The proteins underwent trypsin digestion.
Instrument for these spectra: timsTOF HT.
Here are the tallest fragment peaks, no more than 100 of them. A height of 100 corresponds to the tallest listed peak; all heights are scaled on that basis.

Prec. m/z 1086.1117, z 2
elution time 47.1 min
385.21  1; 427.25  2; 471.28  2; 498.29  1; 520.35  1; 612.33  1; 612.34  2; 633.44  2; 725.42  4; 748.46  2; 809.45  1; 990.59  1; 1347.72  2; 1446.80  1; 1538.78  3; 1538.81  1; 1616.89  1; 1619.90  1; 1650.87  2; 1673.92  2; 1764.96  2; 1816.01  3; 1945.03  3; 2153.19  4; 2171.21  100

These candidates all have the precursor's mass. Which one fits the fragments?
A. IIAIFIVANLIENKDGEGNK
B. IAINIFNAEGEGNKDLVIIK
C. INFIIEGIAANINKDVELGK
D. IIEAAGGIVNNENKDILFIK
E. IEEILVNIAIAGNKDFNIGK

D = IIEAAGGIVNNENKDILFIK. Matches (b and y ions) = 1 for A, 0 for B, 0 for C, 16 for D and 0 for E.

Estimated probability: 99%
Interpreted peaks: 520.35 is y_4 | 633.44 is y_5 +I | 748.46 is y_6 +D | 990.59 is y_8 +NK | 1347.72 is y_11 +NNE | 1446.80 is y_12 +V | 1616.89 is y_14 +GI | 1673.92 is y_15 +G | 1816.01 is y_17 +AA | 1945.03 is y_18 +E | 427.25 is b_4 | 498.29 is b_5 +A | 612.33 is b_7 +GG | 725.42 is b_8 +I | 1538.78 is b_15 | 1764.96 is b_17 +IL | 2171.21 is parent | 385.21 is internal IEAA